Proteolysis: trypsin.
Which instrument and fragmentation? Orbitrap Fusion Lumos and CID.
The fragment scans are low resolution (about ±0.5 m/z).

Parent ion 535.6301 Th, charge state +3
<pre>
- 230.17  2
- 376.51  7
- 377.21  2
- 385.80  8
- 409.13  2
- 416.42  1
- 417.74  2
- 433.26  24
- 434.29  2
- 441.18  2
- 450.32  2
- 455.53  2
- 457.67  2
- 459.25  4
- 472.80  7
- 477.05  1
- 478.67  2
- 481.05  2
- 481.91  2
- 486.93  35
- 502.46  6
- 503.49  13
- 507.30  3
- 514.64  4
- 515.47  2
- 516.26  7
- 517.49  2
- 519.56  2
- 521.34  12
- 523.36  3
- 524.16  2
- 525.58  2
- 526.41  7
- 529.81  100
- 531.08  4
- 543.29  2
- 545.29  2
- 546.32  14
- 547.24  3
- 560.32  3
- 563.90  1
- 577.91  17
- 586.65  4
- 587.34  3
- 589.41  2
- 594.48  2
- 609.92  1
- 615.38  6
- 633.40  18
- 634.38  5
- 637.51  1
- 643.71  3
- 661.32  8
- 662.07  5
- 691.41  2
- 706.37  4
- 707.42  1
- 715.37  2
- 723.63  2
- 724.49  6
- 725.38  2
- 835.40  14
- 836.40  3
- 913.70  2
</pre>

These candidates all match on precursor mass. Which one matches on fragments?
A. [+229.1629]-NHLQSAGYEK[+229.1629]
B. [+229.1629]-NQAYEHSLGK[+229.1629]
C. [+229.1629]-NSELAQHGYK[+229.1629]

B

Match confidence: 99%
Labelled peaks:
y2 433.26
y3 546.32
y4 633.40
y5^2 385.80
b4 706.37
b5 835.40
b6^2 486.93
b7-H2O^2 521.34
b8-H2O^2 577.91
prec-H2O^3 529.81
y2 M+1 434.29
y3 M+1 547.24
y4 M+1 634.38
b4 M+1 707.42
b5 M+1 836.40